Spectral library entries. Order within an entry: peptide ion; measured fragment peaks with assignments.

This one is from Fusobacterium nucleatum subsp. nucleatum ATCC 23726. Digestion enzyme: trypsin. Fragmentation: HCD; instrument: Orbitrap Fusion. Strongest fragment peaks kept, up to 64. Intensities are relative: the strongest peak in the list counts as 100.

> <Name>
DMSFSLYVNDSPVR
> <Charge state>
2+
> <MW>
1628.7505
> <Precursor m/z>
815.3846
"m/z","Intensity","ion"
"136.076","43","Y immonium"
"143.118","6",""
"147.113","19",""
"149.158","8",""
"149.167","13",""
"149.177","15",""
"149.185","9",""
"171.077","25",""
"171.113","5",""
"173.129","10","internal-SL-CO"
"173.457","8",""
"175.119","25","y1"
"183.150","6",""
"185.165","18",""
"186.124","11","internal-VN-CO"
"187.144","12",""
"197.129","6","internal-PV"
"199.181","12",""
"200.140","7",""
"201.124","21","internal-SL"
"207.113","23","internal-SF-CO"
"211.144","6",""
"213.160","14",""
"214.119","8","internal-VN"
"215.139","20",""
"217.097","6","internal-SF-H2O"
"219.080","53","a2"
"226.119","6",""
"227.176","10",""
"228.135","11",""
"229.119","10",""
"235.108","20","internal-SF"
"243.134","12",""
"244.093","5",""
"247.075","34","b2"
"249.160","16","internal-LY-CO"
"253.094","6",""
"258.145","7",""
"260.198","7",""
"272.161","6",""
"277.155","10","internal-LY"
"301.115","6",""
"304.130","15","internal-SFS-H2O"
"316.097","43","b3-H2O"
"322.140","10","internal-SFS"
"334.108","18","b3"
"354.215","20","y3-NH3"
"371.240","18","y3"
"417.214","6",""
"458.273","79","y4"
"463.166","7","b4-H2O"
"573.301","11","y5"
"663.991","9",""
"664.327","9",""
"664.660","5",""
"670.319","5","y6-NH3"
"687.343","39","y6"
"786.412","56","y7"
"932.459","6",""
"949.476","100","y8"
"1062.559","43","y9"
"1149.591","68","y10"
"1296.660","14","y11"
"1383.691","16","y12"
Estimated confidence: 99%

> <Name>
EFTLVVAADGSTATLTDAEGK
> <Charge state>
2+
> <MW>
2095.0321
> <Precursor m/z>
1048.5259
"m/z","Intensity","ion"
"159.077","28",""
"159.113","55",""
"173.454","65",""
"174.087","44",""
"184.072","29",""
"186.087","29",""
"187.072","57",""
"187.108","72","y2-NH3"
"187.144","35",""
"197.129","32",""
"200.140","40",""
"201.123","43",""
"202.083","51",""
"204.135","36","y2"
"215.139","68",""
"216.098","43",""
"226.119","92",""
"228.135","56",""
"229.118","34",""
"243.134","46",""
"270.109","98",""
"277.119","29","b2"
"286.140","28",""
"288.120","54",""
"297.156","59",""
"310.177","75",""
"315.167","57","y3-H2O"
"316.114","41","internal-DAE"
"329.183","38",""
"355.161","29",""
"360.156","84","b3-H2O"
"369.177","63",""
"373.188","28",""
"378.167","48","b3"
"404.215","29","y4"
"464.236","33",""
"473.240","53","b4-H2O"
"495.257","78",""
"519.243","28","y5"
"524.262","32",""
"556.250","31",""
"571.273","28",""
"590.320","28","b5"
"593.280","40",""
"608.342","52",""
"620.290","56","y6"
"706.362","32",""
"736.344","33",""
"900.445","37",""
"930.476","30",""
"1043.562","33",""
"1111.543","34",""
"1150.569","58","y12"
"1265.594","55","y13"
"1267.665","45",""
"1306.604","38",""
"1313.691","51",""
"1336.625","36","y14"
"1366.662","38",""
"1402.661","34",""
"1403.668","40",""
"1407.661","41","y15"
"1410.707","100",""
"1412.749","40",""
Estimated confidence: 99%

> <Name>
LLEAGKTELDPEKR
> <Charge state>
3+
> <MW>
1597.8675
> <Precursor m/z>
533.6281
"m/z","Intensity","ion"
"136.076","15",""
"147.113","21",""
"155.082","22",""
"159.092","7",""
"175.119","36","y1"
"185.165","9",""
"186.124","26",""
"199.181","54","a2"
"212.103","12",""
"213.160","8",""
"215.139","7",""
"226.119","10",""
"227.133","9",""
"227.176","17","b2"
"232.141","13",""
"234.145","13",""
"243.134","7",""
"250.119","16",""
"265.159","12","y4²⁺"
"300.151","8",""
"303.215","25","y2"
"328.210","13",""
"340.162","7",""
"356.205","55",""
"369.200","23",""
"470.310","11",""
"529.310","100","y4"
"572.331","19",""
"573.334","25",""
"580.275","9",""
"586.819","8","y10²⁺"
"597.294","28",""
"598.296","46",""
"599.295","52",""
"601.329","13",""
"622.337","15","y11²⁺"
"629.353","15",""
"630.356","20",""
"642.358","8",""
"644.334","13","y5"
"657.348","47",""
"658.351","75",""
"677.853","10","y12-H2O²⁺"
"686.858","13","y12²⁺"
"707.359","7",""
"712.340","12",""
"713.338","18",""
"757.421","13","y6"
"784.375","7",""
"789.427","8",""
"811.424","9",""
"812.425","15",""
"821.448","14",""
"840.397","13",""
"841.398","20",""
"855.466","8",""
"856.470","8",""
"886.464","16","y7"
"938.452","10",""
"939.452","11",""
"969.507","7","y8-H2O"
"987.512","34","y8"
"995.473","9",""
"997.497","8",""
Estimated confidence: 99%

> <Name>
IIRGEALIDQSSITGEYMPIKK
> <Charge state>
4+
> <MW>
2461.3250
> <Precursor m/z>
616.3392
"m/z","Intensity","ion"
"157.133","7","internal-AL-CO"
"159.091","6",""
"165.102","17",""
"173.128","9","internal-SI-CO"
"173.456","7",""
"183.149","8","internal-PI-CO"
"185.128","6","internal-AL"
"187.144","5","internal-IT-CO"
"197.128","6","internal-IT-H2O"
"199.180","16","a2"
"200.139","7",""
"201.123","9","internal-SI"
"211.144","6","internal-PI"
"215.139","18","internal-IT"
"217.137","7",""
"227.175","10","b2"
"228.134","20",""
"229.118","7","internal-ID"
"243.134","13",""
"244.093","17","internal-DQ"
"246.127","6",""
"246.181","7",""
"260.197","8",""
"275.208","16","y2"
"291.080","5",""
"300.155","6",""
"308.106","16",""
"339.239","15","internal-PIK"
"356.218","7",""
"357.177","5","internal-IDQ"
"363.237","9",""
"371.193","14","internal-GEAL"
"382.136","6",""
"400.146","7",""
"485.345","48","y4"
"533.785","6","y9²⁺"
"569.341","19","b5"
"598.266","6",""
"612.383","16","a6"
"640.379","69","b6"
"697.335","6",""
"711.350","9",""
"725.468","44","a7"
"732.879","5","y13-NH3²⁺"
"753.463","100","b7"
"779.449","10","y6"
"789.411","9",""
"790.414","12",""
"812.362","19",""
"838.552","9","a8"
"866.547","13","b8"
"888.472","8",""
"889.475","15",""
"908.492","6","y7"
"925.447","14",""
"957.548","11",""
"965.514","27","y8"
"981.574","12","b9"
"987.507","6",""
"1002.568","8",""
"1066.562","44","y9"
"1179.644","8","y10"
"1266.680","10","y11"
"1353.711","7","y12"
Estimated confidence: 99%